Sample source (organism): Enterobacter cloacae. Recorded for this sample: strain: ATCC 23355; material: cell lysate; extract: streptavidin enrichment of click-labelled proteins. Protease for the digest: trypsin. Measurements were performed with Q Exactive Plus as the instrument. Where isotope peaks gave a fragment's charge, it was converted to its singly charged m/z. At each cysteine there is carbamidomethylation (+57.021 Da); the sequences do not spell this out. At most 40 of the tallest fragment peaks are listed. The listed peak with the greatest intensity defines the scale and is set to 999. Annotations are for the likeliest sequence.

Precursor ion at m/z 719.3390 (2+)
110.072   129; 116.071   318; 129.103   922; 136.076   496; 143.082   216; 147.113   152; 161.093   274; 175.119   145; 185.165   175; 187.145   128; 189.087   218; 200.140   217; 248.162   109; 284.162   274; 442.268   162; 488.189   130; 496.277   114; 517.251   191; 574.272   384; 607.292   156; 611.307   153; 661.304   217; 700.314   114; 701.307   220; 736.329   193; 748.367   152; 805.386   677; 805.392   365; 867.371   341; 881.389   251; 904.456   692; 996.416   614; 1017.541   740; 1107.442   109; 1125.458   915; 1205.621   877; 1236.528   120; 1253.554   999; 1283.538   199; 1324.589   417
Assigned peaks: 175.119 (y1+ +R), 607.292 (y5+), 736.329 (y6+ +E), 867.371 (y7+ +M), 996.416 (y8+ +E), 1125.458 (y9+ +E), 1253.554 (y10+ +K), 1324.589 (y11+ +A), 442.268 (b4+), 1107.442 (y9-H2O+), 1236.528 (y10-NH3+)
Peptide candidates:
1. IAKEEMETEMAR, very strong, 99%
Formula: C58H100N16O22S2 | Monoisotopic mass: 1436.6640 Da | Precursor mass error: -0.4 ppm | Intensity explained: 31% | Cleavages seen: 8 of 11 | Protein: Cysteine desulfurase IscS (iscS, A0AA42QW76) | Residues: 258-269 | Observed mass: 1436.663 Da | Order not fixed by the main ion series: T8-A11